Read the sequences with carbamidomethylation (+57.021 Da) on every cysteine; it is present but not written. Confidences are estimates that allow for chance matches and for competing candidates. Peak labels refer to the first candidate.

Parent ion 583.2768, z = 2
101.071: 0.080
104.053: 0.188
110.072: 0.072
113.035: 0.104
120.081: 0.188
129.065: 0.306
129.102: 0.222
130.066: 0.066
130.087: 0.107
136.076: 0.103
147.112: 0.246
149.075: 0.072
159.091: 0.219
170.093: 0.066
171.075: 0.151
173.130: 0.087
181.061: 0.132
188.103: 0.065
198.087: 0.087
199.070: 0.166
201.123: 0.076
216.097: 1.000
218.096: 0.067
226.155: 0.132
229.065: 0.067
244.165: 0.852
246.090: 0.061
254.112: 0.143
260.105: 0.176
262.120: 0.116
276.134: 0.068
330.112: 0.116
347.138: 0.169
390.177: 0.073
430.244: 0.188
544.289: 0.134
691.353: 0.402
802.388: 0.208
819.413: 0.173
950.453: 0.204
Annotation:
- 147.11: y(1) +K
- 244.17: y(2) +P
- 430.24: y(3) +W
- 544.29: y(4) +N
- 691.35: y(5) +F
- 819.41: y(6) +Q
- 950.45: y(7) +M
- 216.10: b(2) +TN
- 347.14: b(3) +M
- 129.10: y(1)-H2O
- 130.09: y(1)-NH3
- 226.16: y(2)-H2O
- 802.39: y(6)-NH3
- 198.09: b(2)-H2O
- 199.07: b(2)-NH3
- 330.11: b(3)-NH3
- 188.10: a(2)
- 218.10: int. NM-CO
- 246.09: int. NM
- 260.11: int. MQ
- 262.12: int. FN
- 276.13: int. QF
- 390.18: int. QFN
- 101.07: imm Q
- 104.05: imm M
- 120.08: imm F
- 159.09: imm W
Putative peptide: TNMQFNWPK (near certain, 99%)
Chemical formula: C53H76N14O14S | Matched intensity: 80% | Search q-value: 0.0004 | Stretches of unproven order: T1-N2

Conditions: Protein cleavage by trypsin. Note that the instrument was Q Exactive. Peaks come from MaxQuant's processed lists, in which most multiply charged fragments are given as 1+.